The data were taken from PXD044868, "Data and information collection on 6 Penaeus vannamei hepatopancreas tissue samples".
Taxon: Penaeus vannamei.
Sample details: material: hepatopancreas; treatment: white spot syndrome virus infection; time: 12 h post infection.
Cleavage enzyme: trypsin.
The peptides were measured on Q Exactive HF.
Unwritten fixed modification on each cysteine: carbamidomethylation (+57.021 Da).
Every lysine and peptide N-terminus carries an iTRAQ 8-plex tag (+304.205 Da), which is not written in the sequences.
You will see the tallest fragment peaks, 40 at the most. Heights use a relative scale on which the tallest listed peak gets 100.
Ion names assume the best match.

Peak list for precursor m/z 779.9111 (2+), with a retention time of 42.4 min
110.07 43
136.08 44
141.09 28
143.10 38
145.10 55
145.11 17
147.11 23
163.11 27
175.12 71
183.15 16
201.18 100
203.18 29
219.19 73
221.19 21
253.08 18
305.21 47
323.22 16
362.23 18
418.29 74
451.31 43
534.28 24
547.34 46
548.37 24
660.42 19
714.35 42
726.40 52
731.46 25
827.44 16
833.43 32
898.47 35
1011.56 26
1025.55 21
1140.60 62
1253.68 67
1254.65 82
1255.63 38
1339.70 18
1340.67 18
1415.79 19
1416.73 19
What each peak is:
175.12	y1 +R
726.40	y5
1025.55	y8 +IAD
362.23	b1 +G
534.28	b3 +GD
833.43	b6 +IAD
136.08	Imm-Y
Putative peptide: GGDIADYQFIR (60%)